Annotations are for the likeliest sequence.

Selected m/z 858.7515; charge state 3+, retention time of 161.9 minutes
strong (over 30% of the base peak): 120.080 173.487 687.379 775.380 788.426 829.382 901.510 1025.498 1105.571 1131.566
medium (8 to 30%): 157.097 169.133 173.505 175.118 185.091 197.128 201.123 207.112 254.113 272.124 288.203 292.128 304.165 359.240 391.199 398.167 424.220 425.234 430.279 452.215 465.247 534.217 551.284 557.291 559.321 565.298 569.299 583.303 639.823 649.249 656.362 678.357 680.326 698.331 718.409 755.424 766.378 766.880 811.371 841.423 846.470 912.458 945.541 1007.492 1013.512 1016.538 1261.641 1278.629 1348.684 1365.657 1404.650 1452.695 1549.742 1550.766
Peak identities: y1 +R (175.118); y2 +L (288.203); y3 +A (359.240); y4 +A (430.279); y5 +E (559.321); y6 +Q (687.379); y7 +T (788.426); y8 +I (901.510); y9 +D (1016.538); y10 +N(deam) (1131.566); y11 +F (1278.629); y11 2+ (639.823); y12 +S (1365.657); y13 +S (1452.695); y14 +P (1549.742); y14 2+ (775.380); b6 (583.303); b7 +D (698.331); b8 +M (829.382); b10 +PV (1025.498); y14-H2O 2+ (766.378); b5-H2O (452.215); b6-H2O (565.298); b7-H2O (680.326); b8-H2O (811.371); b10-H2O (1007.492); int PS-CO (157.097); int PV-CO (169.133); int PS (185.091); int PV (197.128); int PSS-H2O (254.113); int PSS (272.124); int PSSFN(deam) (534.217); int PSSFN(deam)D (649.249); imm. F (120.080); y14-H2O 2+ isotope (766.880)
Best candidate: ESGPVLDMPVPSSFN(deam)DITQEAALR
Probability correct: 0.99
Modifications: deamidation on N15 | Elemental formula: C111H176N28O40S | Monoisotopic mass: 2573.2319 Da | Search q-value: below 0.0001 | From protein: Beta-glucuronidase (Gusb, P12265) | Position in protein: 70-93 | Order taken from the database: E1-L6, P9-V10

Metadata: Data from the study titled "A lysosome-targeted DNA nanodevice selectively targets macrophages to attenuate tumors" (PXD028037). The sample material stems from Mus musculus. Peptides were produced with trypsin as the protease. Instrument and fragmentation method: Orbitrap Fusion Lumos, HCD.